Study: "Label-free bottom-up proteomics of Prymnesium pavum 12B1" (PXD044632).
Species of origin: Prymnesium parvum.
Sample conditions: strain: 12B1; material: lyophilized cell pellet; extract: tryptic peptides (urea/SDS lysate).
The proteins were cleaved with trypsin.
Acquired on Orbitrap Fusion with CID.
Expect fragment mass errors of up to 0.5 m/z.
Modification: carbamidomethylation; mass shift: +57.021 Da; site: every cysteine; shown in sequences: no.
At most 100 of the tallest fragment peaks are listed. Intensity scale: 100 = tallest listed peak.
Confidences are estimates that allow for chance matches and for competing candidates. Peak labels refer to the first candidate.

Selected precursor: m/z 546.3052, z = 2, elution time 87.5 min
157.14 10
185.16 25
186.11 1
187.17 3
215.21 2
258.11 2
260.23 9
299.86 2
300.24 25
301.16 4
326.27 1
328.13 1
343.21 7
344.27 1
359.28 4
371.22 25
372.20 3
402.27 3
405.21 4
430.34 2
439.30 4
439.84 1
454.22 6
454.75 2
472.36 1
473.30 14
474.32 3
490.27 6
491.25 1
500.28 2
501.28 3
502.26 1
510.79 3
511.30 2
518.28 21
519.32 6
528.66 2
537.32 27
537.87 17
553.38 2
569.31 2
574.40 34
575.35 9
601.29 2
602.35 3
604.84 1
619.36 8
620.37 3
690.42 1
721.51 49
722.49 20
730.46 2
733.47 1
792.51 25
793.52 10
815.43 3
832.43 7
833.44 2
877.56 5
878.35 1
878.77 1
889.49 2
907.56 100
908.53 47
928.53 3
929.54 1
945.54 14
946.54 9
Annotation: y2 = 260.23; y3 = 359.28; y4 = 473.30; y5 = 574.40; y6 = 721.51; y7 = 792.51; y8 = 907.56; y8++ = 454.22; y9++ = 510.79; b2 = 185.16; b3 = 300.24; b4 = 371.22; b5 = 518.28; b6 = 619.36; b8 = 832.43; b9 = 945.54; b6-NH3 = 602.35; b8-NH3 = 815.43; b9-NH3 = 928.53; a2 = 157.14; a4 = 343.21; a5 = 490.27; precursor-H2O++ = 537.32; b4 iso1 = 372.20; y4 iso1 = 474.32; b5 iso1 = 519.32; y5 iso1 = 575.35; b6 iso1 = 620.37; y6 iso1 = 722.49; y7 iso1 = 793.52; b8 iso1 = 833.44; y8 iso1 = 908.53; b9-NH3 iso1 = 929.54; b9 iso1 = 946.54
Peptide call: ALDAFTNVLK - 99%
Formula: C50H82N12O15
Calculated mass: 1090.6023 Da
Mass error: -5.9 ppm
Explained intensity: 87%
Bond coverage: 9 of 9
From protein: STI1 domain-containing protein (AB1Y20_020368, A0AB34JXE8)
Protein's organism: Prymnesium parvum
Order not shown by the fragments: none